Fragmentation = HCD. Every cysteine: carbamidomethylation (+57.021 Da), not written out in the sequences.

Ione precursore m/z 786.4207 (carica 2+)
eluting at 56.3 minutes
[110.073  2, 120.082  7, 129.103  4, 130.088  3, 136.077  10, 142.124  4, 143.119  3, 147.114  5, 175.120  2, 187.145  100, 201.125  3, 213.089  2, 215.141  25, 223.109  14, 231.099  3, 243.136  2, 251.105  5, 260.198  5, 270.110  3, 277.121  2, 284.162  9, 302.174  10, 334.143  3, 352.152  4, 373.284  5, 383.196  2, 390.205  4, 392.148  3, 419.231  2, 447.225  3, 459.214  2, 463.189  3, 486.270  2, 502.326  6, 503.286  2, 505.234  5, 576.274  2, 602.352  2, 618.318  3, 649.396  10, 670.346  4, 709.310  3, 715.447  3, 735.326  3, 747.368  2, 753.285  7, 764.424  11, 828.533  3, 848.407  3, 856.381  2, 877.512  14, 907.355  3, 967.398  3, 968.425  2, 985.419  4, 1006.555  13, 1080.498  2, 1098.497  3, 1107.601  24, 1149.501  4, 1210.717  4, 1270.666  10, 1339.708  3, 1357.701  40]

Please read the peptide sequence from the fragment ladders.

Neutral precursor mass: 1570.827 Da, from m/z 786.4207 at charge 2+.

y ions read from the C-terminal end; the starting point is water plus a proton (19.018):
y1 147.114: +128.096 = K
y2 260.198: +113.084 = L/I
y3 373.284: +113.086 = L/I
y4 502.326: +129.042 = E
y5 649.396: +147.070 = F
y6 764.424: +115.028 = D
y7 877.512: +113.088 = L/I
y8 1006.555: +129.043 = E
y9 1107.601: +101.046 = T
y10 1270.666: +163.065 = Y
y11 1357.701: +87.035 = S
The gap from the last y ion to the whole peptide (MH+) is 214.13, which corresponds to perhaps L/I + T (order unknown)

Series: b; read from: N-terminus; start: a proton (1.007):
b2 215.141: +214.134 = perhaps L/I + T (order unknown)
b3 302.174: +87.033 = S

These steps get as far as (214.134 Da)SYTELDFELLK, leaving the gaps open. Read L as L or I.

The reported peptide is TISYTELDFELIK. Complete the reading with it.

The gap of 214.134 is TI, calculated 214.132.
Whole peptide: calculated 1570.813 Da, measured 1570.827.

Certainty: near certain
Marked peaks: 187.145 = a2, 1357.701 = y11, 215.141 = b2, 1107.601 = y9, 223.109 = internal SY-CO, 877.512 = y7, 1006.555 = y8, 764.424 = y6, 1270.666 = y10, 649.396 = y5, 302.174 = b3, 136.077 = immonium Y, 284.162 = b3-H2O, 120.082 = immonium F, 502.326 = y4, 147.114 = y1, 505.234 = internal ELDF, 373.284 = y3, 251.105 = internal SY, 260.198 = y2, 129.103 = y1-H2O, 390.205 = internal FEL, 352.152 = internal SYT, 670.346 = y11-H2O 2+, 392.148 = internal DFE, 334.143 = internal SYT-H2O, 231.099 = internal TE, 447.225 = b4-H2O, 130.088 = y1-NH3, 201.125 = internal IS, 277.121 = internal FE, 243.136 = internal EL, 459.214 = internal TELD, 213.089 = internal TE-H2O